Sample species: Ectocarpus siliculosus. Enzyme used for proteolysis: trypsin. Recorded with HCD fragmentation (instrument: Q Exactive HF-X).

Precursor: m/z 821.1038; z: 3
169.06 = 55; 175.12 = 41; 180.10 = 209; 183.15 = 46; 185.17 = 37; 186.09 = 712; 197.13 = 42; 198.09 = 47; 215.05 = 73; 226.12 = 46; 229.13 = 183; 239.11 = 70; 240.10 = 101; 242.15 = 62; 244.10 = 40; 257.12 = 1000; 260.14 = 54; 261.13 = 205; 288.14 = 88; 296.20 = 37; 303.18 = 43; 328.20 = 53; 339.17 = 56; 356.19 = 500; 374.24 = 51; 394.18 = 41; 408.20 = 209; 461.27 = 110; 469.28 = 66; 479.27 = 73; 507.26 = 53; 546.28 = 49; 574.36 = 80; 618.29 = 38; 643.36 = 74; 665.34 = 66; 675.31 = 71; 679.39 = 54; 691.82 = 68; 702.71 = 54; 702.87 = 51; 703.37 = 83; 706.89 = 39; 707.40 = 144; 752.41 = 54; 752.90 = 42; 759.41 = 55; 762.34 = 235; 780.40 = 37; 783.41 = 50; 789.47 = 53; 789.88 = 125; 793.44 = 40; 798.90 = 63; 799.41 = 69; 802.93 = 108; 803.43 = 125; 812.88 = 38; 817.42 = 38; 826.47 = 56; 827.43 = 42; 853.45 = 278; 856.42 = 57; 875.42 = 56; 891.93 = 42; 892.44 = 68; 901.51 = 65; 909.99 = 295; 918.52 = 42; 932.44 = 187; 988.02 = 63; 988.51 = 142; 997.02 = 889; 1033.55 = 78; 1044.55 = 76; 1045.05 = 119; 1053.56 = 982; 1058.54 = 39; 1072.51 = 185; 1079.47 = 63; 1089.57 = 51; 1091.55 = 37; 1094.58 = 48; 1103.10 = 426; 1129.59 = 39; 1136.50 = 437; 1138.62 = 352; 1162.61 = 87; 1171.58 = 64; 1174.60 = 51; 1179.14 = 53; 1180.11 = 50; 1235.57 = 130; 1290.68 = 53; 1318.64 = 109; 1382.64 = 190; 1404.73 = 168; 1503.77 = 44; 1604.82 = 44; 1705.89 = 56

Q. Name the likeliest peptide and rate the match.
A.
1. NAAVIC[+57.0215]LTTVNK[+14.0157]EDESKLSNLK (99%)

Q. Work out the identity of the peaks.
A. 374.24 [y3], 461.27 [y4], 574.36 [y5], 918.52 [y8], 1033.55 [y9], 1162.61 [y10], 759.41 [y13(2+)], 997.02 [y17(2+)], 1053.56 [y18(2+)], 1103.10 [y19(2+)], 1138.62 [y20(2+)], 186.09 [b2], 257.12 [b3], 356.19 [b4], 469.28 [b5], 901.51 [y8-17], 988.02 [y17-18(2+)], 988.51 [y17-17(2+)], 1045.05 [y18-17(2+)], 1094.58 [y19-17(2+)], 169.06 [b2-17], 239.11 [b3-18], 240.10 [b3-17], 339.17 [b4-17], 229.13 [a3], 328.20 [a4], 242.15 [int(AAV)]

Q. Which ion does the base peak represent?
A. m/z 257.12 corresponds to b3, i.e. the first 3 residues (NAA), charge 1+.

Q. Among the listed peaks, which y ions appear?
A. y3, y4, y5, y8, y9, y10, y13, y17, y18, y19 and y20.

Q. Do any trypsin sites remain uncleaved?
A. 1, after K17.

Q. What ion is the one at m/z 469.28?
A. Ion b5 is the peak at m/z 469.28: the first 5 residues (NAAVI), charge 1+.